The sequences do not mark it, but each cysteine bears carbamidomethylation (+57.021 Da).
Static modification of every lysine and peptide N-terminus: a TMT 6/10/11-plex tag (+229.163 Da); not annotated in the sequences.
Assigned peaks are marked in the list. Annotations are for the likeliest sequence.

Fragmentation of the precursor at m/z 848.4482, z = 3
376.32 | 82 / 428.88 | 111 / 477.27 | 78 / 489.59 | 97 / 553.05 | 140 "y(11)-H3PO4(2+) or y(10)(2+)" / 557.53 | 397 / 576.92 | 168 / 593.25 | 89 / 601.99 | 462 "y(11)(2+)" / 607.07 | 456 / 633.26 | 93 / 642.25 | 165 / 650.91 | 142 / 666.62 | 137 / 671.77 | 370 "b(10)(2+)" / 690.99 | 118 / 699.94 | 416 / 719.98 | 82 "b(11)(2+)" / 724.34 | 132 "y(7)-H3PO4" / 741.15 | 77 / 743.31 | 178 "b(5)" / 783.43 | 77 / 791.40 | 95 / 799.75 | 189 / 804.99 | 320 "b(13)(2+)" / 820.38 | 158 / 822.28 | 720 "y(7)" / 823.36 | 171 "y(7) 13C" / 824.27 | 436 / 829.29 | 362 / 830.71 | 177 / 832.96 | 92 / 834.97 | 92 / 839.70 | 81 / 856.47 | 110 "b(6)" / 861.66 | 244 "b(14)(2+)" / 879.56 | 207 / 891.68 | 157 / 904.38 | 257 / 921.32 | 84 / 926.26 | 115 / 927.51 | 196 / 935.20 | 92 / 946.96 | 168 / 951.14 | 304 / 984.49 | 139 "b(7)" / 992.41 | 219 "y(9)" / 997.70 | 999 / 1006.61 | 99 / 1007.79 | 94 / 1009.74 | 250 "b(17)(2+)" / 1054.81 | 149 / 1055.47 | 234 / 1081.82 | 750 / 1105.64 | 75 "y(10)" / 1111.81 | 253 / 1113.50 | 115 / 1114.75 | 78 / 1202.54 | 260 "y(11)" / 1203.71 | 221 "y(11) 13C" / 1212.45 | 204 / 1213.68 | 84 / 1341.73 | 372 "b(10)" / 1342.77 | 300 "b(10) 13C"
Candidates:
  ALSLELQEVEPLGLPQAS(+79.97)PSR - 0.80
  ALSLELQEVEPLGLPQASPS(+79.97)R - 0.15
Protein: Enhancer of mRNA-decapping protein 4 (EDC4, Q6P2E9)
Observed mass: 2542.323 Da

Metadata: The biological material was derived from Homo sapiens. Sample details: strain: HEK293T; material: cells; extract: phosphopeptide enrichment (Fe-NTA); fraction: 6. Peptides were produced with trypsin as the protease. The instrument was Orbitrap Fusion Lumos, and the fragmentation method was CID. The fragment scans are low resolution (about ±0.5 m/z).